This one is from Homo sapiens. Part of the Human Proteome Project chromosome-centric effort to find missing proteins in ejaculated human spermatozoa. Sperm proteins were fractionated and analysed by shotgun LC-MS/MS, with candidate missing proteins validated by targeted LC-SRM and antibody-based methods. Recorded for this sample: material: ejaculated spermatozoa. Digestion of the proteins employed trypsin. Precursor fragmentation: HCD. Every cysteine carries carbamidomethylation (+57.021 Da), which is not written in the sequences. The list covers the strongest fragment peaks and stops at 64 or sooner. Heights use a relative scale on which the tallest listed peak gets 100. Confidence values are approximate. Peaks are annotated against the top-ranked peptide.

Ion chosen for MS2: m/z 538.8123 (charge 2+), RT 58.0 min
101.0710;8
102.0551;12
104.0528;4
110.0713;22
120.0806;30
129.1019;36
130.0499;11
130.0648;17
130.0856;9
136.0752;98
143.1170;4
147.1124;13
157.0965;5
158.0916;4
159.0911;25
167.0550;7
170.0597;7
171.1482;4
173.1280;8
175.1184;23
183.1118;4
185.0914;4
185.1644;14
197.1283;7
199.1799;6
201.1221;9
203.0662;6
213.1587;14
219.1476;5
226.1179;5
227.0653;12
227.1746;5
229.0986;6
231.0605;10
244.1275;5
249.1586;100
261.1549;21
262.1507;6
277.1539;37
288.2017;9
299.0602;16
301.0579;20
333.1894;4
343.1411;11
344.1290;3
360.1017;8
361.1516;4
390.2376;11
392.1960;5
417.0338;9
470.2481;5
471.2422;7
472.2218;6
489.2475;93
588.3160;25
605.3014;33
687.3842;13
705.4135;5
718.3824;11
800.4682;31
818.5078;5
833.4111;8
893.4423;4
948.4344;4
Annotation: y1 +K = 147.1124; y2 +N = 261.1549; y3 +M = 392.1960; y4 +P = 489.2475; y5 +V = 588.3160; y6 +V = 687.3842; y7 +L = 800.4682; b2 +YI = 277.1539; b3 +L = 390.2376; y1-H2O = 129.1019; y1-NH3 = 130.0856; y2-NH3 = 244.1275; y4-NH3 = 472.2218; a2 = 249.1586; int(LV-CO) = 185.1644; int(VP) = 197.1283; int(IL-CO) = 199.1799; int(LV) = 213.1587; int(IL) = 227.1746; int(PM) = 229.0986; int(PMN) = 343.1411; imm(M) = 104.0528; imm(Y) = 136.0752
Candidate sequences:
  YILVVPMNK - almost certain, 99%
Mods: none
Monoisotopic mass: 1075.6100 Da
Precursor error: +0.1 ppm
Bonds covered: 7 of 8
Taxon: Homo sapiens
Precursor neutral mass: 1075.610 Da